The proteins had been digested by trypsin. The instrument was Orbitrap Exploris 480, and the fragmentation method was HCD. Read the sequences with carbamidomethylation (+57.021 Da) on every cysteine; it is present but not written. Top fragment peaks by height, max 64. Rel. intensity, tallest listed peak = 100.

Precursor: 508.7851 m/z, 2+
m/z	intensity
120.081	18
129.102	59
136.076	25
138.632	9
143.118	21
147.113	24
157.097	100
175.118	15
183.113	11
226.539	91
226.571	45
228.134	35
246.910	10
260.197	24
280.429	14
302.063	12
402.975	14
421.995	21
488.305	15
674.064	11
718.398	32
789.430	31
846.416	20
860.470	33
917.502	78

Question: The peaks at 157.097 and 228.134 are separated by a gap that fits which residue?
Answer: Gap of 71.037 observed, consistent with residue mass 71.037 for alanine (A).

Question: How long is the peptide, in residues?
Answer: Number of residues: 10.

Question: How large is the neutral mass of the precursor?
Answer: The neutral mass is 1015.556 Da, from (m/z − 1.00728) × 2.

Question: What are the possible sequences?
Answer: VGAATEVELK, 99%

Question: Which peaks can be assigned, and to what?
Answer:
mz,ion
157.10,b2
917.50,y9
129.10,a2
228.13,b3
860.47,y8
718.40,y6
789.43,y7
147.11,y1
260.20,y2
488.31,y4